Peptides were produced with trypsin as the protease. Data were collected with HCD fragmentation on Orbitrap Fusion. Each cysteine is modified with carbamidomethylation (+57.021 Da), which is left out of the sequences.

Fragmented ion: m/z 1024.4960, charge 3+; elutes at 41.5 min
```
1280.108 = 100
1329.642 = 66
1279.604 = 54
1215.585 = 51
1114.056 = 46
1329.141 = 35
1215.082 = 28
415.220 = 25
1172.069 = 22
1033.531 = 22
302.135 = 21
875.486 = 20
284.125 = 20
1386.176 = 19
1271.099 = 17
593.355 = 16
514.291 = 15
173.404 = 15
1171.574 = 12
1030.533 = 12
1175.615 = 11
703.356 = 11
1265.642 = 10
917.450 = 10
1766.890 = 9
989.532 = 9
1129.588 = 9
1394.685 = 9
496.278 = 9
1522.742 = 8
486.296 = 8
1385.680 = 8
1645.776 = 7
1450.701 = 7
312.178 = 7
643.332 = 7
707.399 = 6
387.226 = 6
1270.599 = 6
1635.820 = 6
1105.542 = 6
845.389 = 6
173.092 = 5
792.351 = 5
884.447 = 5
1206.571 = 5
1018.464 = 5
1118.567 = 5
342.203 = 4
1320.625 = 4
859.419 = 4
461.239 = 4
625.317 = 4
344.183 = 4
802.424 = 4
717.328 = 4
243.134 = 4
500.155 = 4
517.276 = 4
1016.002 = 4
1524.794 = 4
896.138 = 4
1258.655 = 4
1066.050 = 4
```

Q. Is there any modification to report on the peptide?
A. Yes (deamidation on Q16).

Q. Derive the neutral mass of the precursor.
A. 3070.466 Da [(m/z − 1.00728) × 3].

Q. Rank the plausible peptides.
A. ATELVESDPTYVMLQQ(deam)FENPANPAIHR, 95%

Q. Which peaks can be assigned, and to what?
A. 173.092 -> b2, 243.134 -> EL internal, 284.125 -> b3-H2O, 302.135 -> b3, 312.178 -> y2, 342.203 -> ELV internal, 344.183 -> TEL internal, 387.226 -> a4, 415.220 -> b4, 461.239 -> PTYV internal, 486.296 -> a5, 496.278 -> b5-H2O, 514.291 -> b5, 593.355 -> y5, 625.317 -> b6-H2O, 643.332 -> b6, 707.399 -> y6, 845.389 -> b8, 875.486 -> y8, 989.532 -> y9, 1105.542 -> y19-NH3^2+, 1114.056 -> y19^2+, 1118.567 -> y10, 1171.574 -> y20^2+, 1172.069 -> y20^2+ 13C, 1215.082 -> y21^2+, 1215.585 -> y21^2+ 13C, 1265.642 -> y11, 1270.599 -> y22-H2O^2+, 1271.099 -> y22-NH3^2+, 1279.604 -> y22^2+, 1280.108 -> y22^2+ 13C, 1320.625 -> y23-NH3^2+, 1329.141 -> y23^2+, 1329.642 -> y23^2+ 13C, 1385.680 -> y24^2+, 1386.176 -> y24^2+ 13C, 1394.685 -> y12, 1522.742 -> y13, 1635.820 -> y14

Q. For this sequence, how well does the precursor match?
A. Calculated m/z 1024.4975 implies an error of -1.4 ppm.